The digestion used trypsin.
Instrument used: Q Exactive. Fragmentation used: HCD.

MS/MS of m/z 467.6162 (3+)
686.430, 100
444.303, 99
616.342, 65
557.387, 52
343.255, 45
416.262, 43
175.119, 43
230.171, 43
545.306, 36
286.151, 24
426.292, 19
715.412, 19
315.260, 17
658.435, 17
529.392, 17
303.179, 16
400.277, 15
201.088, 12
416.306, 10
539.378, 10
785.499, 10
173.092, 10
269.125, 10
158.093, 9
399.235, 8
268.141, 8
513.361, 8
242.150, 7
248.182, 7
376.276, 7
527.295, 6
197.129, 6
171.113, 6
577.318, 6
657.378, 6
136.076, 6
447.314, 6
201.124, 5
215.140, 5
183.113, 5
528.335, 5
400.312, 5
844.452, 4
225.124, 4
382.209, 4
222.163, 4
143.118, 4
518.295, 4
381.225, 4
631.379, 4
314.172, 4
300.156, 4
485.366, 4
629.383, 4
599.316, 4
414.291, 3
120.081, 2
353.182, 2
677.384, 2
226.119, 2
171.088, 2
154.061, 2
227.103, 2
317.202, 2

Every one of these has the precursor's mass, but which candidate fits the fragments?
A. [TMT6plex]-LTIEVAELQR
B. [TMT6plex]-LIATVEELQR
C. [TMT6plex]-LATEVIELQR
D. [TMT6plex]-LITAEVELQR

[TMT6plex]-LTIEVAELQR, choice A. b and y ions that find a matching peak: 12 for A, 5 for B, 6 for C and 7 for D.

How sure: 0.99
Labelled peaks: 143.118 = internal VA-28; 158.093 = y1-17; 171.113 = internal VA; 173.092 = internal AE-28; 175.119 = y1; 197.129 = internal TI-18; 201.088 = internal AE; 215.140 = internal TI; 230.171 = intact tag; 242.150 = internal LQ; 286.151 = y2-17; 300.156 = internal EVA; 303.179 = y2; 314.172 = internal AEL; 315.260 = a1; 343.255 = b1; 399.235 = y3-17; 416.262 = y3; 416.306 = a2; 426.292 = b2-18; 444.303 = b2; 527.295 = y4-18; 529.392 = a3; 539.378 = b3-18; 545.306 = y4; 557.387 = b3; 599.316 = y5-17; 616.342 = y5; 658.435 = a4; 686.430 = b4; 715.412 = y6; 785.499 = b5; 844.452 = y7